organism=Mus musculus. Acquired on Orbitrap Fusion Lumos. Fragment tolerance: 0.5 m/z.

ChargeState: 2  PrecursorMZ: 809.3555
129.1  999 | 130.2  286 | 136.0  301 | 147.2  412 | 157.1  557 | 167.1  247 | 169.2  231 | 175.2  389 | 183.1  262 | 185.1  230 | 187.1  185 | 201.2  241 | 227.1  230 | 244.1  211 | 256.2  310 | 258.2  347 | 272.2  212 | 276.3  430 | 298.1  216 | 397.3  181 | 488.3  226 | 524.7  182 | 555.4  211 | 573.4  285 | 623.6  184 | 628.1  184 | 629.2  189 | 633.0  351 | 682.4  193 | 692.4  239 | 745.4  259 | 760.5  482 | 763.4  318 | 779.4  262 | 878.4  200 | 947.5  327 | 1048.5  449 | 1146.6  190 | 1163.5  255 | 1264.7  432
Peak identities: y(1) = 175.2 | y(2) = 276.3 | y(9) = 1146.6 | b(5) = 573.4 | y(1)-H2O = 157.1 | y(8)-H3PO4 = 947.5 | y(9)-H3PO4 = 1048.5 | y(10)-H3PO4 = 1163.5 | y(12)-H3PO4 2+ = 682.4 | b(5)-H2O = 555.4 | a(1) = 129.1 | a(2) = 258.2 | p-H3PO4 2+ = 760.5
Best match: READTRSS[+79.9663]PFDTR 0.45; else READTRS[+79.9663]SPFDTR 0.35; else READT[+79.9663]RSSPFDTR 0.10
The doubt is over which residue is modified.